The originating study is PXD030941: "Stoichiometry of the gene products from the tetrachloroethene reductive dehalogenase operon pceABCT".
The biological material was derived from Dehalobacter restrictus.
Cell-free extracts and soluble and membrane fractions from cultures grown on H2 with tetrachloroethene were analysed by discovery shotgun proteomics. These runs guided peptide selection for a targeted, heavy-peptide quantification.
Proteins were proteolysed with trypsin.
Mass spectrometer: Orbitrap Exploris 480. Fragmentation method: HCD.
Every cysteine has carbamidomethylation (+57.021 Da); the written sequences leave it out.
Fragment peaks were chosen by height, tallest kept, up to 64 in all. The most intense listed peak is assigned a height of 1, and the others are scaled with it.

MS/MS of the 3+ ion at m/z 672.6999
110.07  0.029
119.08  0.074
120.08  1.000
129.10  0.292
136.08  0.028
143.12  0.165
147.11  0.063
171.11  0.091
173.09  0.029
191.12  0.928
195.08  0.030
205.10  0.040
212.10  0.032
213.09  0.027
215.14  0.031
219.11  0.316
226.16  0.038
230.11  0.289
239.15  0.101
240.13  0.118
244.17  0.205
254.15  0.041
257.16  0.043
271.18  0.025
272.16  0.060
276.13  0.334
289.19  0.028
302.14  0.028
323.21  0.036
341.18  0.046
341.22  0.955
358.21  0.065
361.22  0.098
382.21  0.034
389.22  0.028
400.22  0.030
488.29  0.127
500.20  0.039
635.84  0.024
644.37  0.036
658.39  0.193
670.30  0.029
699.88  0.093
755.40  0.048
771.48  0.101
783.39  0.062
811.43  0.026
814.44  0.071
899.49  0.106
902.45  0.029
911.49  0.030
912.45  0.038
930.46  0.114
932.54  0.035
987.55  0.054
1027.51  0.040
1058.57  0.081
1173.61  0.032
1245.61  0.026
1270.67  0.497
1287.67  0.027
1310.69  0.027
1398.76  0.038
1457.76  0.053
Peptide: AFGITQKPDASELGLFPPK, 99%
Monoisotopic mass: 2015.0728 Da
Precursor mass error: +2.5 ppm
Explained intensity: 83%
Backbone bonds with an ion: 13 of 18
Protein match: Iron-sulfur cluster carrier protein (GQ588_01685, A0A857DFI4)
Protein positions: 83-101
Observed mass: 2015.078 Da
Order not shown by the fragments: A1-F2, T5-Q6, D9-A10, S11-E12, G14-L15
Peaks accounted for: 147.11 [y1]; 244.17 [y2]; 341.22 [y3]; 171.11 [y3^2+]; 488.29 [y4]; 658.39 [y6]; 771.48 [y7]; 987.55 [y9]; 1173.61 [y11]; 1270.67 [y12]; 635.84 [y12^2+]; 1398.76 [y13]; 699.88 [y13^2+]; 814.44 [y15^2+]; 899.49 [y17^2+]; 219.11 [b2]; 276.13 [b3]; 389.22 [b4]; 1245.61 [b12]; 129.10 [y1-H2O]; 226.16 [y2-H2O]; 323.21 [y3-H2O]; 755.40 [y14-NH3^2+]; 191.12 [a2]; 361.22 [a4]; 205.10 [int FG]; 212.10 [int TQ-H2O]; 213.09 [int PD]; 215.14 [int IT]; 230.11 [int TQ]; 254.15 [int GIT-H2O]; 257.16 [int QK]; 272.16 [int GIT]; 341.18 [int KPD]; 358.21 [int TQK]; 400.22 [int GITQ]; 500.20 [int PDASE]; 120.08 [imm. F]